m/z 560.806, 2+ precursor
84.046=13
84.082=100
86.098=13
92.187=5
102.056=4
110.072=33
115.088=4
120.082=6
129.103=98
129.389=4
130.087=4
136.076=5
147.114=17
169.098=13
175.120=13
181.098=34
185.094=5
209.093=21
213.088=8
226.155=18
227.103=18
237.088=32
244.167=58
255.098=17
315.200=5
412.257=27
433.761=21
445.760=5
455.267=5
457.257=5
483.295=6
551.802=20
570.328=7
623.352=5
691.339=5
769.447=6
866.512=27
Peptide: [Acetyl]-PDPAKSAPAPK (0.99)
Elemental formula: C50H81N13O16
Share of listed intensity explained: 70%
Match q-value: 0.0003
Observed mass: 1119.597 Da
Matched peaks: 84.082 imm(K-17), 129.103 y1-18, 130.087 y1-17, 147.114 y1, 226.155 y2-18, 227.103 a2, 237.088 b2-18, 244.167 y2, 255.098 b2, 315.200 y3, 412.257 y4, 433.761 y9^2, 483.295 y5, 551.802 p-18^2, 570.328 y6, 691.339 b7-18, 866.512 y9

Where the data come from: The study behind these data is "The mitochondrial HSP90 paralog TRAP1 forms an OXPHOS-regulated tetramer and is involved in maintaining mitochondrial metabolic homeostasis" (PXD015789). Sample from Homo sapiens. Sample conditions: strain: HEK293T; material: mitochondrial lysate pull-down; treatment: bait: TRAP1 wild type. The protease here was trypsin. Instrument: Q Exactive (fragmentation by HCD).